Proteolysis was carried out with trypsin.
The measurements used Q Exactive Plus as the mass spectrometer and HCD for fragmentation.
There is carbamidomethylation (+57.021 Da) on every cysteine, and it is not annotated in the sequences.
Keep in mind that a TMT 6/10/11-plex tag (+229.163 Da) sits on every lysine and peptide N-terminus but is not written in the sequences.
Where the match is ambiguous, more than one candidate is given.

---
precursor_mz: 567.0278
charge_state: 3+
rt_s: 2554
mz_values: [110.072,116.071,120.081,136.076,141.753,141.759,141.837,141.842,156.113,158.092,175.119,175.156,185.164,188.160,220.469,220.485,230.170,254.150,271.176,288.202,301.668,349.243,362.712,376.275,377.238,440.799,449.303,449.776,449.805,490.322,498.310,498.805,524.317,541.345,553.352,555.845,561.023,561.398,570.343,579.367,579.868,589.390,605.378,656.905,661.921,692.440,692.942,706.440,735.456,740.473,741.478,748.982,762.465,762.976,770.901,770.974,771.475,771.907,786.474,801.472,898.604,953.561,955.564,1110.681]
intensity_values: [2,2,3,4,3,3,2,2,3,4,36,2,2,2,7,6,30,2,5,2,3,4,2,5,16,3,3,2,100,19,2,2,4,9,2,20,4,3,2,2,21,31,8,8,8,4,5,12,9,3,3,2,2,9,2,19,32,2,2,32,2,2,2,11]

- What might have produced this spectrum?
  1. FLVPDKPGVLR (prob. 0.99)

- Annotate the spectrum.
  449.805,y6++
175.119,y1
801.472,b5
589.390,b3
230.170,cleaved tag
579.868,b6++
555.845,y8++
490.322,b2
377.238,b1
706.440,b9++
1110.681,y8
762.976,b10++
541.345,y5
656.905,b8++
605.378,y9++
661.921,y10++
271.176,y5++
524.317,y5-NH3
349.243,a1
158.092,y1-NH3
561.023,prec-H2O+++
120.081,immonium F
561.398,a3
898.604,y6
254.150,int. PGV
288.202,y2
498.805,y7-NH3++
570.343,int. PDK
498.310,y7-H2O++

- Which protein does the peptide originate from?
  Homoserine dehydrogenase (E8L03_09420, A0ABX6NFR6), residues 386 to 396 (not unique: other genes encoding it, 1).

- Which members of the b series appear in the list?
  b1, b2, b3, b5, b6, b8, b9 and b10.

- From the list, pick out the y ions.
  y1, y2, y5, y6, y8, y9 and y10.

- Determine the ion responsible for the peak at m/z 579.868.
  You are looking at b6++ at m/z 579.868, which corresponds to the first 6 residues (FLVPDK), charge 2+.